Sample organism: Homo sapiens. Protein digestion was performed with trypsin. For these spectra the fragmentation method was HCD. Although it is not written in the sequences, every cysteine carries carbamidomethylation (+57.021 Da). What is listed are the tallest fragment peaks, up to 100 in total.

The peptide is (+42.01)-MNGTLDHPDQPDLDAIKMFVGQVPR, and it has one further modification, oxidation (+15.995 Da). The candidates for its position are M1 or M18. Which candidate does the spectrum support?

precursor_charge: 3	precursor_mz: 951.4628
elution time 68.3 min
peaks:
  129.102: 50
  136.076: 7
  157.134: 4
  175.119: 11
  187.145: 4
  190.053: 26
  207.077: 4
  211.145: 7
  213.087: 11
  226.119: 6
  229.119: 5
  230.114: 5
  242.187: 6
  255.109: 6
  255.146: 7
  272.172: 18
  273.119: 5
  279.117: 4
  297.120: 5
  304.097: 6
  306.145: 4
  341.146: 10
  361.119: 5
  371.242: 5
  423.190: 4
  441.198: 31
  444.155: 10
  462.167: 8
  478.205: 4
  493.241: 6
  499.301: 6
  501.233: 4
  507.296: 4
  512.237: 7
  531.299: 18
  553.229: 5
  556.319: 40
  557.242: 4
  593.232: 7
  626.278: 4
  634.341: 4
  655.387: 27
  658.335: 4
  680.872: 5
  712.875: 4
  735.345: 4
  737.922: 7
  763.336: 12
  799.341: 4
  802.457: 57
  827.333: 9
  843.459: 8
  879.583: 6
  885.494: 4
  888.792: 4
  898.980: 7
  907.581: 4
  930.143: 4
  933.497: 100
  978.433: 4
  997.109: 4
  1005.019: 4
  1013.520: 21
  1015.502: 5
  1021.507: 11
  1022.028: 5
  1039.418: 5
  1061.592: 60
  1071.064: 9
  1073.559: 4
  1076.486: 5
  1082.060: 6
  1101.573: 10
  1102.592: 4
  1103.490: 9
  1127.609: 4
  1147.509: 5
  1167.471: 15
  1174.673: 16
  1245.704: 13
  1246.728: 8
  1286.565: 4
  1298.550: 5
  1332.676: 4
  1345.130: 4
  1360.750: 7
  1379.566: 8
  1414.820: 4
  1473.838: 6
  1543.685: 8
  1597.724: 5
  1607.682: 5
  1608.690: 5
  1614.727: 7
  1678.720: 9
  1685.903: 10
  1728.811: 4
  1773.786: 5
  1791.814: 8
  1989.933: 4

b(1) at 190.053, y(8) at 933.497 and y(9) at 1061.592 will fit M1 but will not fit M18. Result: site M1, (+42.01)-M(+15.99)NGTLDHPDQPDLDAIKMFVGQVPR.

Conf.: 99%
Marked peaks: 933.50 = y(8), 1061.59 = y(9), 802.46 = y(7), 556.32 = y(5), 441.20 = internal-PDLD, 655.39 = y(6), 190.05 = b(1), 1013.52 = y(18)++, 531.30 = y(9)++, 272.17 = y(2), 1174.67 = y(10), 1167.47 = b(10), 1245.70 = y(11), 763.34 = b(7)-CH4SO, 175.12 = y(1), 213.09 = internal-PD, 341.15 = internal-PDQ, 444.16 = b(4)-H2O, 1685.90 = y(15), 827.33 = b(7), 1678.72 = b(15), 1791.81 = b(16), 843.46 = y(15)++, 462.17 = b(4), 1379.57 = b(12), 1360.75 = y(12), 512.24 = internal-PDLDA, 255.15 = y(2)-NH3, 898.98 = y(16)-NH3++, 304.10 = b(2), 1473.84 = y(13), 242.19 = internal-IK, 255.11 = internal-NGT-H2O, 1082.06 = y(19)++, 499.30 = y(4), 226.12 = internal-QP, 1608.69 = b(14) M+1, 680.87 = y(12)++, 371.24 = y(3), 553.23 = internal-PDQPD, 1607.68 = b(14), 229.12 = internal-LD, 361.12 = b(3), 1773.79 = b(16)-H2O, 297.12 = b(3)-CH4SO, 1039.42 = b(9), 273.12 = internal-NGT, 626.28 = b(6)-CH4SO, 557.24 = b(5)-H2O, 1005.02 = y(18)-NH3++, 279.12 = internal-MF, 799.34 = a(7), 1073.56 = y(19)-NH3++, 478.21 = internal-HPDQ